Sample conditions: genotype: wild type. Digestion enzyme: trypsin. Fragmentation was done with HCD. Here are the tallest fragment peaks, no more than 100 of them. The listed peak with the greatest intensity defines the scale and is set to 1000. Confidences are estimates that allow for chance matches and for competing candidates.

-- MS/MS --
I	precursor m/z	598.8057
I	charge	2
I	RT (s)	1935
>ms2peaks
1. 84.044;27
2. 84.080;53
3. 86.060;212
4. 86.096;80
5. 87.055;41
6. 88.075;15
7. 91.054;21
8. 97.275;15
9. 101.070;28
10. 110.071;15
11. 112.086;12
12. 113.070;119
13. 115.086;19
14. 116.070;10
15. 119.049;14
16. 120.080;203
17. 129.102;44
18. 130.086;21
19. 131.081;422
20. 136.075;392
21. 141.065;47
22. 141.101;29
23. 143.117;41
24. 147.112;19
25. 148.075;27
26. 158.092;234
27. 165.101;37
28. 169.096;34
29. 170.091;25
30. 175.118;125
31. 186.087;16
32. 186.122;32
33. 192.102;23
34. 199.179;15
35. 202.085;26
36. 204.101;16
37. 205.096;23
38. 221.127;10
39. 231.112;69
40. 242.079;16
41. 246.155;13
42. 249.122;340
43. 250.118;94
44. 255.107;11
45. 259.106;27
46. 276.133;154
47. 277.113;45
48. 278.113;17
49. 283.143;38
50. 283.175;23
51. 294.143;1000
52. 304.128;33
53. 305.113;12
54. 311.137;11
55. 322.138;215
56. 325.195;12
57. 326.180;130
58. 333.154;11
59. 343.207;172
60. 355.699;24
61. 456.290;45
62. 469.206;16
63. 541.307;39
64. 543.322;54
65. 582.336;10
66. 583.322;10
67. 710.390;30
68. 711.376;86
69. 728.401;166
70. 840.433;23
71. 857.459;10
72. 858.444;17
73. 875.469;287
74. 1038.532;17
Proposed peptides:
1) [Carbamidomethyl]-TYFQGSLPAR (prob. 85%)
Formula: C54H81N15O16 | Precursor mass error: -1.4 ppm | Residues the ladder does not order: Q4-G5
Interpreted peaks:
175.118	y1
246.155	y2
343.207	y3
456.290	y4
543.322	y5
728.401	y7
875.469	y8
1038.532	y9
322.138	b2
469.206	b3
158.092	y1-17
325.195	y3-18
326.180	y3-17
582.336	y6-18
583.322	y6-17
710.390	y7-18
711.376	y7-17
355.699	y7-18^2+
857.459	y8-18
858.444	y8-17
304.128	b2-18
131.081	a1
294.143	a2
141.101	int(PA-28)
169.096	int(PA)
186.087	int(QG)
276.133	int(FQ)
283.143	int(YF-28)
311.137	int(YF)
333.154	int(FQG)
84.044	immonium Q-17
86.096	immonium L/I
101.070	immonium Q
112.086	immonium R-17
120.080	immonium F
136.075	immonium Y